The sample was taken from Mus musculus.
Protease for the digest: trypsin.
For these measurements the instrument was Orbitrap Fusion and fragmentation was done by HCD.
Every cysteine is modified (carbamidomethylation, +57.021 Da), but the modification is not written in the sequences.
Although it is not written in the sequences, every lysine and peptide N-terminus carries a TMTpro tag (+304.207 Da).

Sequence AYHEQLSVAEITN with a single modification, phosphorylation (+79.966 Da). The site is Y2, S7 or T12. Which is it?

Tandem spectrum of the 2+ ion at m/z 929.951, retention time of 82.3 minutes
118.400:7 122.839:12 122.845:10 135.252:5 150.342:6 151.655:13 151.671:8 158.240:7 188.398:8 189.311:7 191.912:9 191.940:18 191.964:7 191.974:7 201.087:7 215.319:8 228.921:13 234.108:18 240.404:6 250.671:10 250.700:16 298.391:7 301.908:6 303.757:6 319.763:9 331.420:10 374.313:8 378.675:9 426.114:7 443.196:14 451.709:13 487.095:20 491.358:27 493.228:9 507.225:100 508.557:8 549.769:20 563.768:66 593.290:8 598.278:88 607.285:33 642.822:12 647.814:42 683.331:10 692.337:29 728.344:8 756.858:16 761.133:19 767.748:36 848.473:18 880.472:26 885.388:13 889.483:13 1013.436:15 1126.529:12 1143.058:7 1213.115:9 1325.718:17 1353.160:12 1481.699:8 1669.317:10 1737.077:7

ion(s): b6++ at 563.768, b4 at 885.388 and b5 at 1013.436 | fits: Y2 | does not fit: S7. b6++ at 563.768, b7++ at 607.285 and b9++ at 692.337 can be explained by Y2 but not by T12. Modification site Y2, peptide AY[Phospho]HEQLSVAEITN.

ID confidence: 99%
Ions assigned: b7-H2O++ (598.278), b6++ (563.768), b8-H2O++ (647.814), b7++ (607.285), b9++ (692.337), y2 (234.108), b10++ (756.858), b5 (1013.436), b4 (885.388), b6 (1126.529), b9-H2O++ (683.331), a3 (728.344)